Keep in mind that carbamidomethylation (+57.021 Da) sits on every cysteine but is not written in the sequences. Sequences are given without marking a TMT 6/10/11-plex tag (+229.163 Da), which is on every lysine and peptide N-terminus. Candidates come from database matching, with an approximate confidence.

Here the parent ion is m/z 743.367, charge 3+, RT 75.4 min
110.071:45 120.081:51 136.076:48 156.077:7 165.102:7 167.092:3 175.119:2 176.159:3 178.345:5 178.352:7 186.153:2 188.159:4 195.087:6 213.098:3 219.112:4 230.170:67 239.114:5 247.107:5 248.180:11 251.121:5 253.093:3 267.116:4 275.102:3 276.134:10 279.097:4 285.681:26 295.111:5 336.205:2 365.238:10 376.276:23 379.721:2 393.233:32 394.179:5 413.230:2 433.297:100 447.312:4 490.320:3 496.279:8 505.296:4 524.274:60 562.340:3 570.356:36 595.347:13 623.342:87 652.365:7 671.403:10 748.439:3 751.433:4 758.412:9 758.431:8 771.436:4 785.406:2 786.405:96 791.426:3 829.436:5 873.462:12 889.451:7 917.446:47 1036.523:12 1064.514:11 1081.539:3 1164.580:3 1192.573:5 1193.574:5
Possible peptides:
* YMVYMFQYDSTHGK: high
Calculated monoisotopic mass: 2227.0848 Da; Explained intensity: 88%; Cleavages seen: 13 of 13; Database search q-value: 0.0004; Neutral mass: 2227.079 Da; Peptide ends: one end was not made by the enzyme; Residues the ladder does not order: none
Interpreted peaks:
376.276,y1
433.297,y2
570.356,y3
285.681,y3^2
671.403,y4
336.205,y4^2
758.431,y5
379.721,y5^2
873.462,y6
1036.523,y7
1164.580,y8
393.233,b1
524.274,b2
623.342,b3
786.405,b4
917.446,b5
1064.514,b6
1192.573,b7
365.238,a1
496.279,a2
595.347,a3
758.412,a4
889.451,a5
167.092,HG-CO internal
195.087,HG internal
239.114,TH internal
267.116,YM-CO internal
276.134,FQ internal
279.097,YD internal
295.111,YM internal
394.179,MVY internal
110.071,immonium H
120.081,immonium F
136.076,immonium Y
230.170,whole tag
1193.574,b7 isotope

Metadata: The study's record names Homo sapiens and Mus musculus. Sample details: material: patient-derived xenograft tumor; clinical group: ER-positive breast cancer; fraction: 04. Proteins were proteolysed with trypsin. These are HCD spectra acquired on LTQ Orbitrap.